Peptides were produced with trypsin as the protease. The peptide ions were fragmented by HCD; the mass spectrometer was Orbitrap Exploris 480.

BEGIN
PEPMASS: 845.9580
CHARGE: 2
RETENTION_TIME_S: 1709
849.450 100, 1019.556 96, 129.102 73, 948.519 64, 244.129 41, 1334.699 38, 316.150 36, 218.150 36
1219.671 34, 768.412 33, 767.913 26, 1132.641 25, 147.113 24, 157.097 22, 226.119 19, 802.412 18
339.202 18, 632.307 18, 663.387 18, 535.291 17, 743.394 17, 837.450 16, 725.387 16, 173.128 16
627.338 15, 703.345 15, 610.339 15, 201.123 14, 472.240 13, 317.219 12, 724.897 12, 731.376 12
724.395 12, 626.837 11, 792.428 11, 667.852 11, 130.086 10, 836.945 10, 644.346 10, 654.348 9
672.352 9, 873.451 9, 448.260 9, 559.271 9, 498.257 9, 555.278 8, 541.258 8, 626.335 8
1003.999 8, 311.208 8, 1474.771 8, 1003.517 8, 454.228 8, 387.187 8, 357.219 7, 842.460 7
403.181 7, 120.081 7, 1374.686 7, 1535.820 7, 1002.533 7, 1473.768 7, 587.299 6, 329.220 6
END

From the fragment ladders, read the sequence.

The neutral mass calculated from the precursor m/z 845.9580 and charge 2+ is 1689.901 Da.

The y series is read from the C-terminus and starts from water plus a proton (19.018):
y1 147.113: +128.095 = K
y2 218.150: +71.037 = A
y3 317.219: +99.069 = V
y4 448.260: +131.041 = M
y5 535.291: +87.031 = S
y6 663.387: +128.096 = K
y7 792.428: +129.041 = E
y8 849.450: +57.022 = G
y9 948.519: +99.069 = V
y10 1019.556: +71.037 = A
y11 1132.641: +113.085 = L/I
y12 1219.671: +87.030 = S
y13 1334.699: +115.028 = D
Final y -> MH+: 356.21 = a stretch of undetermined residues

b series, reading in from the N-terminus, initial value a proton (1.007):
b? 157.097: +156.090 = perhaps R, or G + V (order unknown)
b? 244.129: +87.032 = S
b? 472.240: +228.111 = perhaps D + L/I, or E + V, or M + P (order unknown)
b? 559.271: +87.031 = S
b? 672.352: +113.081 = L/I
b? 743.394: +71.042 = A
b? 842.460: +99.066 = V
b? 1374.686: +532.226 = a stretch of undetermined residues
b? 1473.768: +99.082 = V
What remains between the final b ion and the whole peptide (MH+, less water)? 199.13 = perhaps A + K (order unknown)

Between the cleavages of b 244.129 and y 1334.699, by the precursor mass: 113.09 = L/I

Reading, N- to C-terminus: [156.090]SLDSLAVGEKSMVAK (unresolved stretches are given as masses). L is written for L/I.

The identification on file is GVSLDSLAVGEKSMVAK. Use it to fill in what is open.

GV weighs 156.090, for the gap of 156.090.
The whole peptide comes to 1689.897 Da, against 1689.901 measured.

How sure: high, 99%
Marked peaks: 129.10 = a2, 130.09 = y1-NH3, 147.11 = y1, 157.10 = b2, 201.12 = y2-NH3, 218.15 = y2, 226.12 = b3-H2O, 244.13 = b3, 316.15 = internal SLD, 317.22 = y3, 339.20 = b4-H2O, 387.19 = internal DSLA, 403.18 = internal SLDS, 448.26 = y4, 454.23 = b5-H2O, 472.24 = b5, 535.29 = y5, 541.26 = b6-H2O, 559.27 = b6, 610.34 = y12++, 654.35 = b7-H2O, 663.39 = y6, 667.85 = y13++, 672.35 = b7, 724.40 = y14++, 724.90 = y14++ M+1, 725.39 = b8-H2O, 743.39 = b8, 767.91 = y15++, 768.41 = y15++ M+1, 792.43 = y7, 836.95 = precursor-H2O++, 837.45 = precursor-NH3++, 842.46 = b9, 849.45 = y8, 948.52 = y9, 1002.53 = y10-NH3, 1019.56 = y10, 1132.64 = y11, 1219.67 = y12, 1334.70 = y13, 1374.69 = b14, 1473.77 = b15, 1474.77 = b15 M+1